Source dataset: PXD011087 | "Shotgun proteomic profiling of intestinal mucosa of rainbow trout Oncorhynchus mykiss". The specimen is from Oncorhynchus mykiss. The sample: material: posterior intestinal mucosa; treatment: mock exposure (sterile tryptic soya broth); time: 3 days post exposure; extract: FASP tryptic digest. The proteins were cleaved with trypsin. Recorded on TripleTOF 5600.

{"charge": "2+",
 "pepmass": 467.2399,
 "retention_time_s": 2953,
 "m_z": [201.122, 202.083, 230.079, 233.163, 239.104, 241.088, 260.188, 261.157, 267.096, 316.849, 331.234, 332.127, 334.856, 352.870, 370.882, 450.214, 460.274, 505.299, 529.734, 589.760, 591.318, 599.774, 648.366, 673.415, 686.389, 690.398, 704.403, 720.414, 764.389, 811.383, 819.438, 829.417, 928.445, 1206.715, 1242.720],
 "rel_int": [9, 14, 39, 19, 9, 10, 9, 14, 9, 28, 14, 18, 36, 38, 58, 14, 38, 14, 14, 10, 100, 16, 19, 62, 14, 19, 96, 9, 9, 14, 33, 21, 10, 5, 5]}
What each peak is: 331.23 is y3+ +ALK; 460.27 is y4+ +E; 591.32 is y5+ +M; 704.40 is y6+ +L; 819.44 is y7+ +D; 230.08 is b2+ +ND; 686.39 is y6-H2O+; 202.08 is a2+; 332.13 is internal-MEA
Candidate: NDLMEALK 99%
Molecular formula: C39H68N10O14S; Precursor error: +1.6 ppm; Matched intensity: 43%; Neutral mass: 932.465 Da